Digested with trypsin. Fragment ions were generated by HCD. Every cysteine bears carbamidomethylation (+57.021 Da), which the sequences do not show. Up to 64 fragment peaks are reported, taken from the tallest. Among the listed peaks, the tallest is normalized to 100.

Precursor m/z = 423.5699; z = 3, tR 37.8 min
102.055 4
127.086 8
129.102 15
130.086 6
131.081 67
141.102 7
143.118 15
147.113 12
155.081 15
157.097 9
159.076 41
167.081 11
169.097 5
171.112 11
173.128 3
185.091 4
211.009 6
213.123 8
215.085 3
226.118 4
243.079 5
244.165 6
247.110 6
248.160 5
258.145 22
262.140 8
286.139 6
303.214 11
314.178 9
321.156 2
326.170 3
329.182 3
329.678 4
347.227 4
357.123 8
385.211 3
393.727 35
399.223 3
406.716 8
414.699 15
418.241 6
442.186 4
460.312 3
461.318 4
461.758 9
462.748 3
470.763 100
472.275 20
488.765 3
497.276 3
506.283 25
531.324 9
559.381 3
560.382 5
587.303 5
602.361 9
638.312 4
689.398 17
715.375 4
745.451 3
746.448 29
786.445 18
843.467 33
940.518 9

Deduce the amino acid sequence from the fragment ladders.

At charge 3+, a precursor m/z of 423.5699 gives a neutral mass of 1267.688 Da.

y series, read from the C-terminus, starting from water plus a proton (19.018):
y1 147.113: +128.095 = K
y2 303.214: +156.101 = R
y3 418.241: +115.027 = D
y4 531.324: +113.083 = L/I
y5 602.361: +71.037 = A
y6 689.398: +87.037 = S
y7 786.445: +97.047 = P
y8 843.467: +57.022 = G
y9 940.518: +97.051 = P
Whole peptide (MH+) minus the last y ion: 328.18 = a gap that this step does not resolve

From the N-terminus, the b series, with one proton (1.007) as its origin:
b2 159.076: +158.069 = tentatively A + S, or G + T, order unknown
b3 258.145: +99.069 = V
b4 329.182: +71.037 = A

That gives <gap 158.069>VAPGPSALDRK; these steps do not settle the rest. L is written for L/I.

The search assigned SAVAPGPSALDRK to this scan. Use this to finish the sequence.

The gap of 158.069 is SA, calculated 158.069.
Its calculated mass is 1267.688 Da, and the precursor gives 1267.688.

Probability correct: 99%
Peak annotations: 127.09: internal-PG-CO | 129.10: y1-H2O | 130.09: y1-NH3 | 131.08: a2 | 141.10: internal-AP-CO | 143.12: internal-AV-CO | 147.11: y1 | 155.08: internal-PG | 157.10: internal-PS-CO | 159.08: b2 | 167.08: internal-PS-H2O | 169.10: internal-AP | 171.11: internal-AV | 185.09: internal-PS | 226.12: internal-APG | 258.15: b3 | 303.21: y2 | 329.18: b4 | 385.21: y7-NH3++ | 393.73: y7++ | 418.24: y3 | 461.76: y9-H2O++ | 470.76: y9++ | 497.28: y10-H2O++ | 506.28: y10++ | 531.32: y4 | 602.36: y5 | 689.40: y6 | 786.45: y7 | 843.47: y8 | 940.52: y9